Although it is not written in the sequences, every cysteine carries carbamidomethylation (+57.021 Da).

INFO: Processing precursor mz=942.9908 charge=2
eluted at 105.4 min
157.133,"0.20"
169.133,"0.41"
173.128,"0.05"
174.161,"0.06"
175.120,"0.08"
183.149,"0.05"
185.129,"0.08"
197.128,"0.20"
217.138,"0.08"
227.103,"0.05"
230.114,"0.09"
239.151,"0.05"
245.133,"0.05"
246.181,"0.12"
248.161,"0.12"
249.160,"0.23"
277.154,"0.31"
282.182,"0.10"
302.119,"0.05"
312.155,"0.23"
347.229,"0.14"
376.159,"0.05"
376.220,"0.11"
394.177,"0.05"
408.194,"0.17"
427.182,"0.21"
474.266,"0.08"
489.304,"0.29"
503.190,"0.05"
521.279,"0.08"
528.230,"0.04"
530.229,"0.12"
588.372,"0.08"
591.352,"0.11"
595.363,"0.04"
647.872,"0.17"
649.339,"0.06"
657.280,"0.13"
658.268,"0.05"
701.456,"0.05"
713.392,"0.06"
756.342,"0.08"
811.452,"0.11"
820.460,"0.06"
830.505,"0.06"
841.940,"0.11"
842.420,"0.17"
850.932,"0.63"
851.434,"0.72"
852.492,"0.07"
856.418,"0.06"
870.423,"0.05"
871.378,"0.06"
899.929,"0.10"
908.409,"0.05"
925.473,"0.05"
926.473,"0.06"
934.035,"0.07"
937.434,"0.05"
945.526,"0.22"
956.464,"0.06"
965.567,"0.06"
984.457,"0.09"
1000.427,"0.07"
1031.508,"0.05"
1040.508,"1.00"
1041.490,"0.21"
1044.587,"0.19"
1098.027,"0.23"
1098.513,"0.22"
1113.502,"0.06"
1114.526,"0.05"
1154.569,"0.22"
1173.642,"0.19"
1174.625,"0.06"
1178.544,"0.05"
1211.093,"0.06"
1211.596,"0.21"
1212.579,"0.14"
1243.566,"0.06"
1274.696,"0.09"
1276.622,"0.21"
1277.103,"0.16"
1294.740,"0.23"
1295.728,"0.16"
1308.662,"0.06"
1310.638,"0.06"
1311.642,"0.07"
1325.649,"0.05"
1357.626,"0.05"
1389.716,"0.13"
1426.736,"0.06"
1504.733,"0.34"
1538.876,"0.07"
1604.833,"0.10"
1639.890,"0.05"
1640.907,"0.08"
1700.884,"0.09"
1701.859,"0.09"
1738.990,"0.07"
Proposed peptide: ALPVDDTEVDELVLQTK [very high, 99%]
Molecular formula: C82H137N19O31; Monoisotopic mass: 1883.9728 Da; Matched intensity: 33%; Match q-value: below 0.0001
Labelled peaks: 157.133 [a2]; 185.129 [b2]; 248.161 [y2]; 282.182 [b3]; 312.155 [PVD internal]; 376.220 [y3]; 427.182 [PVDD internal]; 489.304 [y4]; 528.230 [PVDDT internal]; 588.372 [y5]; 701.456 [y6]; 830.505 [y7]; 842.420 [y15-NH3^2]; 850.932 [y15^2]; 851.434 [y15^2 isotope]; 945.526 [y8]; 1044.587 [y9]; 1173.642 [y10]; 1274.696 [y11]; 1389.716 [y12]; 1504.733 [y13]

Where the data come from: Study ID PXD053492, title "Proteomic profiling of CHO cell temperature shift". The sample was obtained from Cricetulus griseus. The sample: strain: CHO-K1 (monoclonal antibody producing); material: cells; medium: SFM-II; treatment: 37 °C (no shift). The digest was prepared with trypsin. MS instrument: Orbitrap Eclipse | fragmentation: HCD.